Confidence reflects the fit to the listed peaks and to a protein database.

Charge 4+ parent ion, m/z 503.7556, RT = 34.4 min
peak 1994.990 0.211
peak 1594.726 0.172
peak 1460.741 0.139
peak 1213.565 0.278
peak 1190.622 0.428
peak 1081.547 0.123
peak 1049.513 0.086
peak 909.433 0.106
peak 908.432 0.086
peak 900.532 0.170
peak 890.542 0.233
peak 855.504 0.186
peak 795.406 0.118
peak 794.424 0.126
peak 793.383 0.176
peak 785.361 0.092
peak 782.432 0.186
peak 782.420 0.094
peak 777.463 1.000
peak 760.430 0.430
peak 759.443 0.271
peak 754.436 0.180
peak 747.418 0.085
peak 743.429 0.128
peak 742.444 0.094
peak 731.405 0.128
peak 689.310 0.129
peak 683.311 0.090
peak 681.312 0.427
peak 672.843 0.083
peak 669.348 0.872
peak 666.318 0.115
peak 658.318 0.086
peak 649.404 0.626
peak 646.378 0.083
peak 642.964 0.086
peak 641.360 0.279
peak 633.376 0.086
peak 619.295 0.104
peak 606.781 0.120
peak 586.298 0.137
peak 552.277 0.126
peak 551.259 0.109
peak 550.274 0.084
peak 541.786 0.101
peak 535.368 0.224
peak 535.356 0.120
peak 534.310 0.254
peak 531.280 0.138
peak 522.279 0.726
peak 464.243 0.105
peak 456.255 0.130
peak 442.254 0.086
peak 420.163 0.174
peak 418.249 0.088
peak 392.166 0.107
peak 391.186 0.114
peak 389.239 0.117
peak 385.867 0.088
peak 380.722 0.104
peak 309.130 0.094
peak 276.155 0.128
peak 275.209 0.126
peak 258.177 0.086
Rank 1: RIHDFLQGNHIEFEEK (near certain, 99%)
Mods: none
Explained intensity: 31%
Matched peaks:
276.16 y2
309.13 int(GNH)
389.24 b3-H2O
522.28 b4
552.28 y4
606.78 y10-H2O++
619.30 y15+++
669.35 b5
681.31 y5
754.44 a6
782.43 b6
795.41 b13-H2O++
1081.55 b9
1213.57 y10-NH3
1460.74 b12

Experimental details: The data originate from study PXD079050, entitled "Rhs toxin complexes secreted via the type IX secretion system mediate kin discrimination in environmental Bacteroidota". The sample was sourced from Chryseobacterium nematophagum. Sample details: material: culture supernatant (secreted proteins); time: overnight culture; extract: TCA precipitation. Enzymatic digestion was performed using trypsin. MS used: timsTOF HT.